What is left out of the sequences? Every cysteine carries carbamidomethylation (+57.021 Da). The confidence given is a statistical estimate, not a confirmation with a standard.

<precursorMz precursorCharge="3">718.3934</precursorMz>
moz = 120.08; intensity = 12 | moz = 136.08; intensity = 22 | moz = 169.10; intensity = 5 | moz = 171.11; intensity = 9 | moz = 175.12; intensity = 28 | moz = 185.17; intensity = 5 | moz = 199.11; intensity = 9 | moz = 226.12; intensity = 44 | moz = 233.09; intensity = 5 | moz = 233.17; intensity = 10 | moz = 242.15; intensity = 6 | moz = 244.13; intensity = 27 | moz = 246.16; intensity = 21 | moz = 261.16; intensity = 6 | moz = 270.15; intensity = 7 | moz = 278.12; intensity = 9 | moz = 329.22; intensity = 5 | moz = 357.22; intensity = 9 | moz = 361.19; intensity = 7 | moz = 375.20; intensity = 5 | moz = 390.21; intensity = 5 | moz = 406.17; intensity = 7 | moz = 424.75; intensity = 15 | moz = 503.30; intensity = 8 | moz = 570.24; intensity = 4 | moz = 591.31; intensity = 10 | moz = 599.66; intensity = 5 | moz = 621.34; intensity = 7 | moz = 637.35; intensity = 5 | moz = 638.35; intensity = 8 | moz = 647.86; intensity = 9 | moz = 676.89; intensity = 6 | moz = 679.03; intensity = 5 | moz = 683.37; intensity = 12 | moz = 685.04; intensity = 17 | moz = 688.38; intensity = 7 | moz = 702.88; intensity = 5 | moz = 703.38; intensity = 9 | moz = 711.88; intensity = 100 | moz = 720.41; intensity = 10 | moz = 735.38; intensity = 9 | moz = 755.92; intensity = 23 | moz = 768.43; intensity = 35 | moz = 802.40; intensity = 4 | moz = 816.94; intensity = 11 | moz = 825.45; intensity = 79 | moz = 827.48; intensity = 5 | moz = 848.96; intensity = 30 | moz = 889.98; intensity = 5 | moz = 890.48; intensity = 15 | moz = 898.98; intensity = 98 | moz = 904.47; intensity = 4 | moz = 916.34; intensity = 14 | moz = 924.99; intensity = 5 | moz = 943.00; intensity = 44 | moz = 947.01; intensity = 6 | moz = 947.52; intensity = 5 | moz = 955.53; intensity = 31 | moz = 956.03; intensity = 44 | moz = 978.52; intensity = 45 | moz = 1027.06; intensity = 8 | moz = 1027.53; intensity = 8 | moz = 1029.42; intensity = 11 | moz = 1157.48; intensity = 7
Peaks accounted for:
120.08	imm. F
171.11	IG internal
175.12	y1
226.12	b3-H2O
233.17	LF-CO internal
242.15	QI internal
244.13	b3
261.16	LF internal
329.22	a4
357.22	b4
375.20	LFN internal
591.31	y10++
637.35	y17+++
647.86	y11++
683.37	y12++
702.88	y13-H2O++
703.38	y13-NH3++
711.88	y13++
768.43	y14++
816.94	y15-NH3++
825.45	y15++
889.98	y16-H2O++
890.48	y16-NH3++
898.98	y16++
947.01	y17-NH3++
955.53	y17++
956.03	y17++ isotope
1027.53	y9-NH3
Top hit: GSVLFNIGALHTQIGARQDR
Probability correct: 90%
Competing matches: nothing close
Calculated monoisotopic mass: 2152.1501 Da
Precursor error: +3.8 ppm
Explained intensity: 61%
From protein: Rhophilin-1 (RHPN1, Q8TCX5)
Species: Homo sapiens
Precursor neutral mass: 2152.158 Da

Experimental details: Sample: Homo sapiens. The protease used was trypsin. Fragmentation used: HCD.